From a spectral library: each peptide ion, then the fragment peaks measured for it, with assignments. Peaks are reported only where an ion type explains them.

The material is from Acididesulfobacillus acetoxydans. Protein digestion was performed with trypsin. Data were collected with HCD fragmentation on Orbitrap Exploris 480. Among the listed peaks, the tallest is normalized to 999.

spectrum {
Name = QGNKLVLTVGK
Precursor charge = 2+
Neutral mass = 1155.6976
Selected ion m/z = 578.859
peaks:
101.072,50 = a1; 129.103,543 = y1-18; 130.087,90 = y1-17;
147.114,133 = y1; 186.125,84 = y2-18; 204.135,393 = y2;
303.206,105 = y3; 404.253,123 = y4; 411.200,56 = b4-17;
517.334,115 = y5; 524.287,94 = b5-17; 569.856,689 = parent-18^2+;
570.350,999 = parent-17^2+; 616.403,178 = y6; 623.356,111 = b6-17;
729.489,154 = y7; 753.451,70 = b7; 837.494,103 = b8-17;
935.584,84 = b9-18
}
ID confidence: very high, 99%